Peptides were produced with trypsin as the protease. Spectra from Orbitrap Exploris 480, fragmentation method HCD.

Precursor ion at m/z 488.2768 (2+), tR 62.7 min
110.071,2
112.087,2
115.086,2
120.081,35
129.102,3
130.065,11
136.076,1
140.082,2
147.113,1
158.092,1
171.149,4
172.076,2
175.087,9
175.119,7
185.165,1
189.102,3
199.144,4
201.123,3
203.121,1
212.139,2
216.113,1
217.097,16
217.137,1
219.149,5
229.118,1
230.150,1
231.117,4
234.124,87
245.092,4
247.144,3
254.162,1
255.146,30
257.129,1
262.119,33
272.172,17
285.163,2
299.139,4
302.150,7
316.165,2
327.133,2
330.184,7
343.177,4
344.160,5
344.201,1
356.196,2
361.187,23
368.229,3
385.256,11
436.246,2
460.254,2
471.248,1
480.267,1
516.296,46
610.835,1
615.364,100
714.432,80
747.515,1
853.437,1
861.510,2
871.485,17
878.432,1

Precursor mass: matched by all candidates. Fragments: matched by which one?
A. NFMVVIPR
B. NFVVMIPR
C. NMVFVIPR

Best fit: B
b and y ions matched to peaks: 6 for A, 9 for B and 4 for C.

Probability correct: 0.99
Assignments: y1 at 175.119; y2 at 272.172; y3 at 385.256; y4 at 516.296; y5 at 615.364; y6 at 714.432; b2 at 262.119; b3 at 361.187; b4 at 460.254; y1-NH3 at 158.092; y2-H2O at 254.162; y2-NH3 at 255.146; y3-NH3 at 368.229; b2-NH3 at 245.092; b3-H2O at 343.177; b3-NH3 at 344.160; a2 at 234.124; int. VV-CO at 171.149; int. VV at 199.144; int. VM-CO at 203.121; int. FV-CO at 219.149; int. VM at 231.117; int. FV at 247.144; int. VVM at 330.184; int. VMI at 344.201; imm(R-NH3) at 112.087; imm(F) at 120.081